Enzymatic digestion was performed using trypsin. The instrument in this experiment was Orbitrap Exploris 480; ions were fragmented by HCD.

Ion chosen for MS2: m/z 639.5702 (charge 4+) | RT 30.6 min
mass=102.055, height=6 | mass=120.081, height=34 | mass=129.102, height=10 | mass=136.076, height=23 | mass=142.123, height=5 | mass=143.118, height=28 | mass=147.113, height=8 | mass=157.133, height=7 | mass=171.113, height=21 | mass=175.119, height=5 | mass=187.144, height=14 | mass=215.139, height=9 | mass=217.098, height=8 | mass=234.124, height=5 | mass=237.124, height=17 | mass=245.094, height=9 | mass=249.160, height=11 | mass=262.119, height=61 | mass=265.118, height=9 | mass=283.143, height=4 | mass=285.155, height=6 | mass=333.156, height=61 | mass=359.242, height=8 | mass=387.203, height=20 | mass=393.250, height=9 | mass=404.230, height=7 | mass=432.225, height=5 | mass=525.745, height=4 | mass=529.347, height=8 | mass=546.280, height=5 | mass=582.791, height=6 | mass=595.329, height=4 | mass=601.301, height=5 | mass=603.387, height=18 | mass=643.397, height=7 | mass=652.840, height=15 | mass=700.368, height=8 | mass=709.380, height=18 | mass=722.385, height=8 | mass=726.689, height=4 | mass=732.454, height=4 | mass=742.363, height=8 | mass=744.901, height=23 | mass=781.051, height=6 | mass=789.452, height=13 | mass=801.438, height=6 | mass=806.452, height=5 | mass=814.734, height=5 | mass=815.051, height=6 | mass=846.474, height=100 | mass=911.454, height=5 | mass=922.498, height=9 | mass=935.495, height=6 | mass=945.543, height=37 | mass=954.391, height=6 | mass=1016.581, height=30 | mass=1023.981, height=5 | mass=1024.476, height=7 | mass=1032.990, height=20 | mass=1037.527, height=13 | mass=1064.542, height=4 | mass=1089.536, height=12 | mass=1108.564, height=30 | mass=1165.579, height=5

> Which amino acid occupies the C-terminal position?
Arginine, i.e. R.

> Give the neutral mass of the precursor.
Using (m/z − 1.00728) × 4, the mass is 2554.252 Da.

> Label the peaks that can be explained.
imm(F) (120.081); imm(Y) (136.076); y17 2+ (1032.990); a2 (187.144); y18 2+ (1089.536); b2 (215.139); y3 (359.242); y5 (529.347); y6 (643.397); y17-NH3 2+ (1024.476); y8 (935.495); y19 3+ (781.051); imm(E) (102.055); internal-NGL (285.155); y7 (806.452); y10 (1165.579); y20 3+ (814.734); y17-H2O 2+ (1023.981); y1 (175.119); y9 (1064.542); y18 3+ (726.689)

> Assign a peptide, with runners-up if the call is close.
1. ITYLDENFKEHTEEYNGLLAR: confident, 99%